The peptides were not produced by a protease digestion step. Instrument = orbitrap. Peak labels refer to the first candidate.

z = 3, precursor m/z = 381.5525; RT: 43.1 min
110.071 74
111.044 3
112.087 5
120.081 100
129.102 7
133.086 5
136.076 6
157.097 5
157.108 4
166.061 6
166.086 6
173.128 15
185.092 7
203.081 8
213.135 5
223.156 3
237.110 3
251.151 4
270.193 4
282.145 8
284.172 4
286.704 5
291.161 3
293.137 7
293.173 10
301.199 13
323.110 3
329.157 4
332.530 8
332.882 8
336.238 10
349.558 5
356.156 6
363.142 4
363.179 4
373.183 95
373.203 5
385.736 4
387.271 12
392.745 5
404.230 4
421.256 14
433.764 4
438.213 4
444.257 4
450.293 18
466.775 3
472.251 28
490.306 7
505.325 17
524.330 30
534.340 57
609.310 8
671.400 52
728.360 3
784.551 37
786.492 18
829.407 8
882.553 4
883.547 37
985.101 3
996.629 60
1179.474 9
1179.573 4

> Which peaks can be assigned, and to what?
y1 = 166.086, y3 = 421.256, y4 = 534.340, y5 = 671.400, y6(2+) = 385.736, b3 = 373.183, b4 = 472.251, b5 = 609.310, y3-17 = 404.230, b3-17 = 356.156, a4 = 444.257, internal-HI-28 = 223.156, internal-HI = 251.151, internal-IR = 270.193, Imm-H = 110.071, Imm-R-17 = 112.087, Imm-F = 120.081

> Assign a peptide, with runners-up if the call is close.
RTDVHIRVF (99%)